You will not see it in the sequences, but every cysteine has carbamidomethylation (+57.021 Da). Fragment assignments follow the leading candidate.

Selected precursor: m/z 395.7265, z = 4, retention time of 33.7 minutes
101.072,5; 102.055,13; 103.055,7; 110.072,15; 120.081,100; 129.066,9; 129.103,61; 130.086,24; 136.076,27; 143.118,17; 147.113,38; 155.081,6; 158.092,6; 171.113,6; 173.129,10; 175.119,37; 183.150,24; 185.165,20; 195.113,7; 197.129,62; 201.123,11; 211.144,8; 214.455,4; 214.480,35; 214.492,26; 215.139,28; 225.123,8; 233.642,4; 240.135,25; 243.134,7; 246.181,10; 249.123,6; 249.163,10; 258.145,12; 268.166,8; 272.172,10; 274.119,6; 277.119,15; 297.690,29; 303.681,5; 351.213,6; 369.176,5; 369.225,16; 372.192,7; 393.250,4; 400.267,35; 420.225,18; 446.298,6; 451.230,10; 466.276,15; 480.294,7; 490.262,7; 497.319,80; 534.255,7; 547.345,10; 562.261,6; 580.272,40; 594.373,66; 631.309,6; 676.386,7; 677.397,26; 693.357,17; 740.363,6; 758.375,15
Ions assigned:
y1 +K 147.113
y3 +PR 400.267
y4 +P 497.319
y4++ 249.163
y5 +P 594.373
y5++ 297.690
b2 +EL 243.134
y1-H2O 129.103
y1-NH3 130.086
y4-NH3 480.294
b2-H2O 225.123
b3-H2O 372.192
b6-H2O 758.375
a1 102.055
a2 215.139
PPR internal 351.213
FEKE internal 534.255
immonium F 120.081
Peptide call: ELFEKEPLPPPRK, high, 90%
PTMs: none
Formula: C74H118N18O20
Explained intensity: 46%
Source protein: Pre-mRNA-splicing factor ISY1 homolog (ISY1, Q9ULR0)
Order not shown by the fragments: E1-L2, F3-L8, P11-R12

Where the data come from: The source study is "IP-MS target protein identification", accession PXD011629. Experimental condition: material: SDS-PAGE gel band of immunoprecipitate; treatment: immunoprecipitation with monoclonal antibody; extract: antibody pull-down, in-gel digest. Digestion: trypsin. The fragmentation method was HCD.